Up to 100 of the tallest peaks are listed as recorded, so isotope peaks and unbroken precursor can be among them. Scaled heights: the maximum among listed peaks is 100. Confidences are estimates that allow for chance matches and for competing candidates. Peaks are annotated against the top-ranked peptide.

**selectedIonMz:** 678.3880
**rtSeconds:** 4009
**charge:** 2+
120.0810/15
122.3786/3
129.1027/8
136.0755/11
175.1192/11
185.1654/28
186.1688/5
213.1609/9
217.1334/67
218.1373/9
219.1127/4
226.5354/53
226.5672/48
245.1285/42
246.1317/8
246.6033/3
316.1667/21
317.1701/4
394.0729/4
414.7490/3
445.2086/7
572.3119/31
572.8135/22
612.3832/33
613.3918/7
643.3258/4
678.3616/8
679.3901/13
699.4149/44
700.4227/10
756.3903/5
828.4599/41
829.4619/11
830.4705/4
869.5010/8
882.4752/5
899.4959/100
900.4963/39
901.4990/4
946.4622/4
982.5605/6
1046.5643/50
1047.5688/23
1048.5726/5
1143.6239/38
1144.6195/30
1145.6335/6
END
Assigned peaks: 120.0810 imm F, 175.1192 y1, 185.1654 a2, 186.1688 a2 isotope, 213.1609 b2, 217.1334 internal-PF-CO, 218.1373 internal-PF-CO isotope, 219.1127 internal-FA, 245.1285 internal-PF, 246.1317 internal-PF isotope, 316.1667 internal-PFA, 317.1701 internal-PFA isotope, 445.2086 internal-PFAE, 572.3119 y10^2, 572.8135 y10^2 isotope, 612.3832 y5, 613.3918 y5 isotope, 699.4149 y6, 700.4227 y6 isotope, 828.4599 y7, 829.4619 y7 isotope, 830.4705 y7 2nd isotope, 882.4752 y8-NH3, 899.4959 y8, 900.4963 y8 isotope, 901.4990 y8 2nd isotope, 1046.5643 y9, 1047.5688 y9 isotope, 1048.5726 y9 2nd isotope, 1143.6239 y10, 1144.6195 y10 isotope
Hits:
#1 LVPFAESPVLQR: 99%
Modifications: none | Elemental formula: C63H102N16O17 | Precursor error: +0.4 ppm | Matched intensity: 79% | Cleavages seen: 7 of 11 | Protein match: Fe2OG dioxygenase domain-containing protein (FOMPIDRAFT_1119271, S8FUY4) | Location: 300-311 | Order taken from the database: L1-V2, P8-Q11

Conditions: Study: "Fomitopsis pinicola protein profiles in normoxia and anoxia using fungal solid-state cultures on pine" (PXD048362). Species: Fomitopsis pinicola. Proteolysis was carried out with trypsin. Acquisition was done on Orbitrap Exploris 480.